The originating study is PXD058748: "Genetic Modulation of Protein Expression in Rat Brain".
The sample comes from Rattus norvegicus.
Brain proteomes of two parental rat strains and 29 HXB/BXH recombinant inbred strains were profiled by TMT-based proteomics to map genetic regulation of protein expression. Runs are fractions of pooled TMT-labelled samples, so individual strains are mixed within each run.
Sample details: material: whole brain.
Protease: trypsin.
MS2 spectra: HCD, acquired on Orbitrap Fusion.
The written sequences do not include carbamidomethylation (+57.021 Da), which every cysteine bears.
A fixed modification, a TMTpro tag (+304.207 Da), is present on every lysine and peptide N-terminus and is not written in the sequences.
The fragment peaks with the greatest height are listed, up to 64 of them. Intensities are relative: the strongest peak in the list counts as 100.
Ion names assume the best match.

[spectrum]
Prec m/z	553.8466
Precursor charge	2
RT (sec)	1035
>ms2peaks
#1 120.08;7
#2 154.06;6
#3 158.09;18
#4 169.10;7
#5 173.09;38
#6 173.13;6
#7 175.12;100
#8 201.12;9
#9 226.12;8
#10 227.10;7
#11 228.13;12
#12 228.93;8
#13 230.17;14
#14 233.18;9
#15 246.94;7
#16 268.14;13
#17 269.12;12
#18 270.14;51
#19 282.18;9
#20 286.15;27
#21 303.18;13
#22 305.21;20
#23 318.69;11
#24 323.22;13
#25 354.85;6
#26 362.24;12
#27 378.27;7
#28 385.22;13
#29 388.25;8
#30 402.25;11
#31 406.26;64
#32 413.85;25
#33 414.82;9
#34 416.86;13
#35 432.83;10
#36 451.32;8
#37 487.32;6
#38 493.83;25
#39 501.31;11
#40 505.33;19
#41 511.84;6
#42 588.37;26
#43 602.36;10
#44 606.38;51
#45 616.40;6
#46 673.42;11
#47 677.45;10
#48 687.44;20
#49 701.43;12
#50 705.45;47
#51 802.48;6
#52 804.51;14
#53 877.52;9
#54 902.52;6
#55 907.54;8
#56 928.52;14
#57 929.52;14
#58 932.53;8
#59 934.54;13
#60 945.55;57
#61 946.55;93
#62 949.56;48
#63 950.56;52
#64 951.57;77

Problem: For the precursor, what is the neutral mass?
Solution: Mass (neutral) 1105.679 Da, computed as (m/z − 1.00728) × 2.

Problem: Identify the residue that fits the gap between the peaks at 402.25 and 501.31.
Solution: Measured gap 99.06 versus residue mass 99.07: a match to valine (V).

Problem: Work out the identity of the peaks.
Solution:
| m/z | ion |
|---|---|
| 175.12 | y1 |
| 303.18 | y2 |
| 402.25 | y3 |
| 501.31 | y4 |
| 602.36 | y5 |
| 701.43 | y6 |
| 406.26 | b1 |
| 505.33 | b2 |
| 606.38 | b3 |
| 705.45 | b4 |
| 804.51 | b5 |
| 158.09 | y1-NH3 |
| 286.15 | y2-NH3 |
| 385.22 | y3-NH3 |
| 487.32 | b2-H2O |
| 588.37 | b3-H2O |
| 687.44 | b4-H2O |
| 378.27 | a1 |
| 677.45 | a4 |
| 305.21 | whole tag |

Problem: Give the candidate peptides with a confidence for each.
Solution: TVTVVQR (99%)

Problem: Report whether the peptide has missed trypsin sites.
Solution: No missed sites.